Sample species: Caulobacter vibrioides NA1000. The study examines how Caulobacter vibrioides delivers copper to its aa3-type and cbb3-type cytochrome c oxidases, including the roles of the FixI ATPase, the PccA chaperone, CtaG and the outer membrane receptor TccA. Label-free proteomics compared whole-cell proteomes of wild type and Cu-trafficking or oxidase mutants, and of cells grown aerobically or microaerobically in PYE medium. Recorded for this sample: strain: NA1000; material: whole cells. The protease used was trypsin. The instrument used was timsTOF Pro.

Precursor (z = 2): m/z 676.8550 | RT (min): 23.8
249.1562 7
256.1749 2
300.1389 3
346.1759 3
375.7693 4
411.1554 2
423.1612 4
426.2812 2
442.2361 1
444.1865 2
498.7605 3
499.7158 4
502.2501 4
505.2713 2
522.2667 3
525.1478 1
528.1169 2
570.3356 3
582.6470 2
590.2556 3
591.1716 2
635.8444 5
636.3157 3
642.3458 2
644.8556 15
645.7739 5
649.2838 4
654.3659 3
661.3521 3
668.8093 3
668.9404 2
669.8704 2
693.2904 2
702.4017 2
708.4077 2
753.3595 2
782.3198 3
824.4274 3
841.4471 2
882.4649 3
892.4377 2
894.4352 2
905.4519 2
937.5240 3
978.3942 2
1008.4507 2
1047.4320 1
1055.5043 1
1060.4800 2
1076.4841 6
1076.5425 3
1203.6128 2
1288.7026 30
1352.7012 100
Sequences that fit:
1) RVGLSSTM(+15.99)GPGFK, fairly high
Modifications: oxidation on M8
Elemental formula: C58H97N17O18S
Calculated monoisotopic mass: 1351.6918 Da
Bonds covered: 5 of 12
From protein: Large ribosomal subunit protein uL1 (rplA, B8H0P3)
Taxon: Caulobacter vibrioides
Precursor neutral mass: 1351.695 Da
Ion assignments: 505.2713 is y5, 753.3595 is y7, 256.1749 is b2, 426.2812 is b4, 905.4519 is b9, 841.4471 is b9-CH4SO, 644.8556 is parent-CH4SO(2+), 1352.7012 is parent